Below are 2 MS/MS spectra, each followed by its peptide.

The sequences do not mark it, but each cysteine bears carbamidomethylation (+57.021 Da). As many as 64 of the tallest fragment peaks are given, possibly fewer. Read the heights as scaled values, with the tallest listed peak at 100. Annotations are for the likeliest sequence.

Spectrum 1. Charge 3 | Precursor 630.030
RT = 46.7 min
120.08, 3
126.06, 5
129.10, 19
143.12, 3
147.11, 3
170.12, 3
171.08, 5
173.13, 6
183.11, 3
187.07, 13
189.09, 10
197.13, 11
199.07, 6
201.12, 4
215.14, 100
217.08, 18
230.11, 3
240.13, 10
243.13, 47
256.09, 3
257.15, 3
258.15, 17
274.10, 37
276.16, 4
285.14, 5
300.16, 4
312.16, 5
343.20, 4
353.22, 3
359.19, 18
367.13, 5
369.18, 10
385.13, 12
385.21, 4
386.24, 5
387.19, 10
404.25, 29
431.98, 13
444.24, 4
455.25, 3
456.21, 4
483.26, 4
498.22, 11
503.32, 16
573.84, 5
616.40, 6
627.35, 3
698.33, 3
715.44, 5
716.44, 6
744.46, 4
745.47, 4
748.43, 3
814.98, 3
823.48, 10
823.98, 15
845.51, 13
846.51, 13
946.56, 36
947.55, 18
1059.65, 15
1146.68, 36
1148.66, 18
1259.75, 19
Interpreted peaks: y1 at 147.11, y2 at 276.16, y3 at 404.25, y4 at 503.32, y6 at 744.46, y7 at 845.51, y8 at 946.56, y9 at 1059.65, y10 at 1146.68, y10^2 at 573.84, y13^2 at 715.44, y15^2 at 823.48, b2 at 243.13, y1-18 at 129.10, y2-18 at 258.15, y3-18 at 386.24, b3-18 at 312.16, b5-18 at 498.22, a2 at 215.14, int. LS-28 at 173.13, int. LS-18 at 183.11, int. EG at 187.07, int. ES-28 at 189.09, int. ES-18 at 199.07, int. LS at 201.12, int. ES at 217.08, int. TQ at 230.11, int. SEG-18 at 256.09, int. SEG at 274.10, int. EGL at 300.16, int. TQL at 343.20, int. SEGL at 387.19, y15^2 iso1 at 823.98, y7 iso1 at 846.51
Match: IESEGLLSLTTQLVKEK [very likely, 90%]
Molecular formula: C83H146N20O29
Monoisotopic mass: 1887.0565 Da
Cleavages seen: 11 of 16

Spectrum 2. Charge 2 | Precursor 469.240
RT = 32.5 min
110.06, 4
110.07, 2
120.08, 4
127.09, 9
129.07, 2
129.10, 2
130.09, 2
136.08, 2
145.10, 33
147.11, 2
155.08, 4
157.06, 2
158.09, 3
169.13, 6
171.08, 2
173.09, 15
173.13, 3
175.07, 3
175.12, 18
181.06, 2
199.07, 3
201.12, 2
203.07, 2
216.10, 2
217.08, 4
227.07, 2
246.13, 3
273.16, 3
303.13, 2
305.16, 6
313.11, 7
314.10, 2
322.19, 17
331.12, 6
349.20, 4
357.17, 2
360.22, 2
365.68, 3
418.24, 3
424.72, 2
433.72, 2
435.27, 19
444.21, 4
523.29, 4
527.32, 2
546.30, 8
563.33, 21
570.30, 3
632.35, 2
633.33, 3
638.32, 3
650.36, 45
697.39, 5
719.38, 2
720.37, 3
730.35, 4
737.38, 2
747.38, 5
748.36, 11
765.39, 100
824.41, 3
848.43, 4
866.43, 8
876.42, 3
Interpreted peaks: y1 at 175.12, y2 at 322.19, y3 at 435.27, y4 at 563.33, y5 at 650.36, y6 at 765.39, y7 at 866.43, y7^2 at 433.72, b2 at 173.09, y1-17 at 158.09, y2-17 at 305.16, y3-17 at 418.24, y4-17 at 546.30, y5-18 at 632.35, y5-17 at 633.33, y6-18 at 747.38, y6-17 at 748.36, y7-18 at 848.43, y7-18^2 at 424.72, b2-18 at 155.08, a2 at 145.10, int. N[Deamidated]S-28 at 175.07, int. TN[Deamidated]-18 at 199.07, int. N[Deamidated]S at 203.07, int. SQ at 216.10, int. TN[Deamidated] at 217.08, int. N[Deamidated]SQ-18 at 313.11, int. N[Deamidated]SQ at 331.12, int. N[Deamidated]SQL at 444.21, imm. F at 120.08
Match: ATN[Deamidated]SQLFR [near certain, 99%]
Molecular formula: C40H64N12O14
Monoisotopic mass: 936.4665 Da
Cleavages seen: 7 of 7

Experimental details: Sample source (organism): Homo sapiens. The proteins underwent trypsin digestion. The method of fragmentation was HCD.